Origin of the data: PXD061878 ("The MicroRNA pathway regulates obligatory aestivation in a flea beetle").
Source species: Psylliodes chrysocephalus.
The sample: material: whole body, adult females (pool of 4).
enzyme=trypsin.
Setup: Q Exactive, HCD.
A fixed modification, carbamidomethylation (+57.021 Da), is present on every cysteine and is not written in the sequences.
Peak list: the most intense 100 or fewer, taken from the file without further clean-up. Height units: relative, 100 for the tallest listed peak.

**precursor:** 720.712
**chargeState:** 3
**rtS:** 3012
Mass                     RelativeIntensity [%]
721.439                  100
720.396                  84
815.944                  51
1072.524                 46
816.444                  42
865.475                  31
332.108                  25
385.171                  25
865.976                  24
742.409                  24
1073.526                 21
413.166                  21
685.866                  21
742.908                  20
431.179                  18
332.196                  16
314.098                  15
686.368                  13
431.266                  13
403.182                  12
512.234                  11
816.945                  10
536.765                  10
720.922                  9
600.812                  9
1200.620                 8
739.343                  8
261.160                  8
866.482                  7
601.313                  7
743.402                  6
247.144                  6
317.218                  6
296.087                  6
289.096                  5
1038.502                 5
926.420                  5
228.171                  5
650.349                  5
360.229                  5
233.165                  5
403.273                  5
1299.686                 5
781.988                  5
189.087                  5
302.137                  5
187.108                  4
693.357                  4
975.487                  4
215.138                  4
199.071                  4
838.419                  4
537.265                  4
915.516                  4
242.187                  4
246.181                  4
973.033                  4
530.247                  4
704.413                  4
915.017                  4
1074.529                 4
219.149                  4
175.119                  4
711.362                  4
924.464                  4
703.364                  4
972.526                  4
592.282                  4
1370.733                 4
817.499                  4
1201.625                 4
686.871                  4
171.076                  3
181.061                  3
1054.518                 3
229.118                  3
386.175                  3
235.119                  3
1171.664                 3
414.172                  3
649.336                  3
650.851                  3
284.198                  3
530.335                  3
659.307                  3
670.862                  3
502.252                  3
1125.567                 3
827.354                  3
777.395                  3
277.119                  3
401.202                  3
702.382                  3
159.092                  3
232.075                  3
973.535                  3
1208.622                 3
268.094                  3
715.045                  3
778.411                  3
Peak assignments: 246.18 = y2; 317.22 = y3; 592.28 = y5; 739.34 = y6; 838.42 = y7; 1072.52 = y9; 536.77 = y9 2+; 1200.62 = y10; 600.81 = y10 2+; 1299.69 = y11; 650.35 = y11 2+; 1370.73 = y12; 685.87 = y12 2+; 742.41 = y13 2+; 815.94 = y14 2+; 865.48 = y15 2+; 915.02 = y16 2+; 972.53 = y17 2+; 332.11 = b3; 431.18 = b4; 530.25 = b5; 228.17 = y2-H2O; 1054.52 = y9-H2O; 199.07 = b2-H2O; 314.10 = b3-H2O; 413.17 = b4-H2O; 512.23 = b5-H2O; 659.31 = b6-H2O; 702.38 = b13-H2O 2+; 189.09 = a2; 403.18 = a4; 502.25 = a5; 715.05 = parent-NH3 3+; 219.15 = internal-VF-CO; 233.17 = internal-FL-CO; 235.12 = internal-PH; 247.14 = internal-VF; 261.16 = internal-FL; 284.20 = internal-LAV; 302.14 = internal-SDV; 332.20 = internal-FLA; 360.23 = internal-VFL; 401.20 = internal-SDVV; 431.27 = internal-VFLA; 414.17 = b4-H2O isotope; 537.27 = y9 2+ isotope; 601.31 = y10 2+ isotope; 650.85 = y11 2+ isotope; 686.37 = y12 2+ isotope; 686.87 = y12 2+ 2nd isotope; 742.91 = y13 2+ isotope; 816.44 = y14 2+ isotope; 816.95 = y14 2+ 2nd isotope; 865.98 = y15 2+ isotope; 866.48 = y15 2+ 2nd isotope; 915.52 = y16 2+ isotope; 973.03 = y17 2+ isotope; 973.54 = y17 2+ 2nd isotope; 1073.53 = y9 isotope; 1074.53 = y9 2nd isotope; 1201.63 = y10 isotope
Best hit: ESDVVFLAVKPHVFCDAVK
How sure: 99%
Alternatives: none
Modified residues: only the fixed ones | Molecular formula: C99H154N24O28S | Monoisotopic mass: 2159.1085 Da | Explained intensity: 64% | Bonds covered: 14 of 18 | Protein match: Pyrroline-5-carboxylate reductase (PSYICH_LOCUS9884, A0A9P0GHM4) | Residues: 91-109 | Protein's organism: Psylliodes chrysocephalus | Residues whose order the peaks leave open: E1-S2, P11-H12, C15-D16, V18-K19